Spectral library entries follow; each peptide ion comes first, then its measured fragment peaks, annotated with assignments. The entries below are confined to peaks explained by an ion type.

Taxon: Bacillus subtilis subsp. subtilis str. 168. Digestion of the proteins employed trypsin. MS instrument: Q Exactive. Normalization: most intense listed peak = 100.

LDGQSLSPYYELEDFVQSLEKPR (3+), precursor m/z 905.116
#1 101.072  10% [imm(Q)]
#2 120.081  12% [imm(F)]
#3 136.076  22% [imm(Y)]
#4 186.088  17% [internal-GQ]
#5 198.088  7% [internal-QS-H2O]
#6 201.124  24% [a2]
#7 215.140  9% [internal-EL-CO]
#8 216.099  9% [internal-QS]
#9 229.119  32% [b2]
#10 233.128  11% [internal-PY-CO]
#11 243.135  9% [internal-EL]
#12 261.124  12% [internal-PY]
#13 272.173  36% [y2]
#14 301.114  11% [internal-DGQ]
#15 348.158  9% [internal-SPY]
#16 388.148  7% [internal-DGQS]
#17 400.268  17% [y3]
#18 414.200  8% [b4]
#19 483.220  14% [b5-H2O]
#20 501.226  6% [b5]
#21 553.229  10% [internal-PYYE]
#22 729.422  22% [y6]
#23 857.497  26% [y7]
#24 876.938  8% [y14(2+)]
#25 956.550  14% [y8]
#26 958.484  8% [y15(2+)]
#27 1050.525  38% [y17(2+)]
#28 1103.623  13% [y9]
#29 1150.594  9% [y19(2+)]
#30 1218.640  15% [y10]
#31 1347.695  16% [y11]
#32 1348.665  10% [b12-H2O]
#33 1460.772  18% [y12]
#34 1589.808  11% [y13]
#35 2013.001  100% [y16]
Est. probability: 99%